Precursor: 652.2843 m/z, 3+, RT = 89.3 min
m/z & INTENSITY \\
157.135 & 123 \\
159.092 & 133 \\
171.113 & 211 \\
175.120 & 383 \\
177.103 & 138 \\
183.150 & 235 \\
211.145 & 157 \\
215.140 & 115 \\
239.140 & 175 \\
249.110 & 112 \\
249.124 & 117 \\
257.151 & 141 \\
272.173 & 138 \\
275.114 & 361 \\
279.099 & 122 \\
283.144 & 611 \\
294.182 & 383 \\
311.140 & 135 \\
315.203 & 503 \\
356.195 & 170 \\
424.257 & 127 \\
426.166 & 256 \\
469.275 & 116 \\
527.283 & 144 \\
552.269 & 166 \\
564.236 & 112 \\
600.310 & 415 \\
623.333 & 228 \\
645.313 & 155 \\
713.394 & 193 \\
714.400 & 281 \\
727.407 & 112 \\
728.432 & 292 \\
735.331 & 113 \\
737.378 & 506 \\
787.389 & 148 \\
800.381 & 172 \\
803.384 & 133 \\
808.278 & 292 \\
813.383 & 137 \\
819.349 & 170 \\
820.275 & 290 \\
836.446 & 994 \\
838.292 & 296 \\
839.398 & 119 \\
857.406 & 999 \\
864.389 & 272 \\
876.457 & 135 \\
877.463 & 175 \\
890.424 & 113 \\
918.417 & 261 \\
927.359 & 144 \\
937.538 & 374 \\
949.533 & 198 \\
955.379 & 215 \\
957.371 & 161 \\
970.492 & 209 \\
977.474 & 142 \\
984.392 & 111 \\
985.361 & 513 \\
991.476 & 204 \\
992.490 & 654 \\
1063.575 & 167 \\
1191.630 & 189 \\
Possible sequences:
  NPGSQADGSFLGFTEEFK with an aluminium ion in place of three protons (+23.958 Da) (unlocalised) (about even)
Observed mass: 1953.831 Da
Fragment matches: 294.182 -> y2 +FK | 552.269 -> y4 +EE | 800.381 -> y6 +FT | 857.406 -> y7 +G | 970.492 -> y8 +L | 838.292 -> b9 | 985.361 -> b10 +F | 839.398 -> y7-H2O | 820.275 -> b9-H2O | 957.371 -> a10

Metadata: The sample under study is from Chlamydomonas reinhardtii. Proteins were cut into peptides with trypsin. Instrument = Orbitrap Exploris 480.